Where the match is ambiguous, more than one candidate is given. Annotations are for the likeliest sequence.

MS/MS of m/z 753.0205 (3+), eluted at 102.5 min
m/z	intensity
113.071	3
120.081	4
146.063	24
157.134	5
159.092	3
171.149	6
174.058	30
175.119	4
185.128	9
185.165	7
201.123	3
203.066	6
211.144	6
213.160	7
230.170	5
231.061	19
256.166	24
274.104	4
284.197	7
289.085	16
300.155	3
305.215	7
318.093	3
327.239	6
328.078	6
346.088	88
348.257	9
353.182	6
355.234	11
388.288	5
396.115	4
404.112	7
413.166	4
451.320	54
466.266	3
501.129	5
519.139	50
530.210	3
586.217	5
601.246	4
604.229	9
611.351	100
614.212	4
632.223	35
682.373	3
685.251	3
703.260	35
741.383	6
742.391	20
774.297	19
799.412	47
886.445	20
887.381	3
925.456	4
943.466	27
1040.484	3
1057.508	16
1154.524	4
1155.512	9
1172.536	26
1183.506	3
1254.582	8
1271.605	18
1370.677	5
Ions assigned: 611.351 = y2; 346.088 = internal DDD; 451.320 = y1; 519.139 = b4; 799.412 = y4; 632.223 = b5; 703.260 = b6; 174.058 = b1; 943.466 = y6; 1172.536 = y8; 146.063 = a1; 256.166 = internal IAA; 742.391 = y3; 886.445 = y5; 774.297 = b7; 231.061 = internal DD; 1271.605 = y9; 1057.508 = y7; 289.085 = b2; 355.234 = internal AALV; 185.128 = internal IA; 604.229 = a5; 1155.512 = y8-NH3; 1254.582 = y9-NH3; 284.197 = internal ALV; 213.160 = internal LV; 404.112 = b3; 305.215 = whole tag; 185.165 = internal LV-CO; 203.066 = internal DD-CO; 501.129 = b4-H2O; 157.134 = internal IA-CO; 1370.677 = y10; 1154.524 = y8-H2O; 614.212 = b5-H2O; 925.456 = y6-H2O; 887.381 = b8; 685.251 = b6-H2O; 1040.484 = y7-NH3; 300.155 = internal DIA
Call: [Acetyl]-MDDDIAALVVDNGSGMC[Carbamidomethyl]K[TMTpro]
Estimated confidence: 99%
Alternative assignments: none close
Formula: C86[13C]7H154N22[15N]2O34S3 | Calculated monoisotopic mass: 2256.0397 Da | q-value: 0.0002 | Taxon: Rattus norvegicus | Precursor neutral mass: 2256.040 Da | Residues the ladder does not order: none

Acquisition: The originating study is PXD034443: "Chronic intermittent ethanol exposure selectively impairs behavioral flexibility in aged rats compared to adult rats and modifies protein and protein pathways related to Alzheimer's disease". Biological source: Rattus norvegicus. Sample conditions: material: hippocampus; time: young adult (8 weeks old at start); tmt mix: ethanol gavage and water gavage rats; fraction: 12. Cleavage enzyme: trypsin. Source instrument: Q Exactive HF.